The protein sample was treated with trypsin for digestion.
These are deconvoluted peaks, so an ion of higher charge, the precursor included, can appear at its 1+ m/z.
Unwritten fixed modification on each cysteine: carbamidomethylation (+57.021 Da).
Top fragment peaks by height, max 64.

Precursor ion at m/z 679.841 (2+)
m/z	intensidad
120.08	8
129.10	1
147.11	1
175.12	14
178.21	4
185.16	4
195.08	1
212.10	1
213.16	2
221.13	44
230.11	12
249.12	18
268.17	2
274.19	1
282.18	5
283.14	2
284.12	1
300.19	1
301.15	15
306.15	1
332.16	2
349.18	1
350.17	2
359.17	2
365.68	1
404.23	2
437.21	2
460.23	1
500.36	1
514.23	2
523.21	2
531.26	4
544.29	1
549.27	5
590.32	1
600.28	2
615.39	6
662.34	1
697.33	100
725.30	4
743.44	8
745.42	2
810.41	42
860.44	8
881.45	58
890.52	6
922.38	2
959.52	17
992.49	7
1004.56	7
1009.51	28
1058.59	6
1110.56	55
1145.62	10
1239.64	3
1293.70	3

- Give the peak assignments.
  175.12 y1+ +R
437.21 y3+ +FD
600.28 y4+ +Y
697.33 y5+ +P
810.41 y6+ +L
881.45 y7+ +A
1009.51 y8+ +Q
1110.56 y9+ +T
249.12 b2+ +TF
350.17 b3+ +T
549.27 b5+ +QA
992.49 y8-NH3+
332.16 b3-H2O+
531.26 b5-H2O+
221.13 a2+
212.10 internal TQ-H2O
230.11 internal TQ
282.18 internal ALP
283.14 internal TQA-H2O
301.15 internal TQA
120.08 Imm-F

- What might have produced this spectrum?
  #1 TFTQALPYFDR: almost certain

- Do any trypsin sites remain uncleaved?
  It has none.

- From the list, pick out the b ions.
  b2, b3 and b5.

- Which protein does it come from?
  Complex I-49kD (LOC113502730, A0A7E5WJ80, Trichoplusia ni), residues 131 to 141.